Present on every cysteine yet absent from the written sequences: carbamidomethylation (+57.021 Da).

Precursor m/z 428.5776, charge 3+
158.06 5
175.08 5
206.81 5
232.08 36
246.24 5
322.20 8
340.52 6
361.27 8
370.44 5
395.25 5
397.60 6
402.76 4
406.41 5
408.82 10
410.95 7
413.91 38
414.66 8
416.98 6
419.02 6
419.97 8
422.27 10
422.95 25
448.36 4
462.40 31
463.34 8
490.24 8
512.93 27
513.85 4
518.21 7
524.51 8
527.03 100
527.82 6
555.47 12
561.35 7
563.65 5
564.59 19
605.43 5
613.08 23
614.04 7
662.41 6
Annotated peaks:
y2: 232.08
y3: 361.27
y4: 490.24
y5: 561.35
y6: 662.41
y10^2: 564.59
b8^2: 462.40
b9^2: 527.03
b5-NH3: 605.43
b10^2 or y10-H2O^2: 555.47
parent-H2O^3: 422.95
Possible peptides: {"RVRPITAEEGR": 0.99}
Elemental formula: C53H94N20O17
Mass error: +0.3 ppm
Share of listed intensity explained: 51%
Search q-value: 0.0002
Neutral mass: 1282.711 Da

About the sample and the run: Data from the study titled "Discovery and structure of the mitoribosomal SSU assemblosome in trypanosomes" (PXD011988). Organism(s): Trypanosoma brucei brucei TREU927. The digest was prepared with trypsin. Instrument of acquisition: LTQ Orbitrap Elite. MS2 resolution: low (0.5 m/z tolerance).